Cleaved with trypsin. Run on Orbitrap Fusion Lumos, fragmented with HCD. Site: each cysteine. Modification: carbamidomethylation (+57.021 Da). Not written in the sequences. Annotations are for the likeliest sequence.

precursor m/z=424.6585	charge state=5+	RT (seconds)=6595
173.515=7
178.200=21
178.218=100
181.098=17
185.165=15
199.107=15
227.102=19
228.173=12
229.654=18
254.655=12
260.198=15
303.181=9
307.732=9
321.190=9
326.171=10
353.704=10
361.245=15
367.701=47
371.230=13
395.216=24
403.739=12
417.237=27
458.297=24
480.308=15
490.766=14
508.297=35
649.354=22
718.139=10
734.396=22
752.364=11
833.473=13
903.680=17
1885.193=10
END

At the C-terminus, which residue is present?
Lysine, symbol K.

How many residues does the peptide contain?
Residues: 18.

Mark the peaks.
260.198 y2 +LK, 361.245 y3 +T, 458.297 y4 +P, 229.654 y4++, 395.216 b3 +RTH, 508.297 b4 +L, 254.655 b4++, 303.181 b5++ +P, 734.396 b6 +E, 367.701 b6++, 833.473 b7 +V, 417.237 b7++, 490.766 b8++ +F, 480.308 a4, 181.098 internal PT-H2O, 199.107 internal PT, 227.102 internal PE, 228.173 internal VK, 326.171 internal PEV

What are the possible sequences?
- RTHLPEVFLVKVLEPTLK | 0.99

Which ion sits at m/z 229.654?
m/z 229.654 is due to y4++, that is, the last 4 residues (PTLK), charge 2+.

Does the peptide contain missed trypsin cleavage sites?
Number missed: 2, directly after R1 and K11.

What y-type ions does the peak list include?
y2, y3 and y4.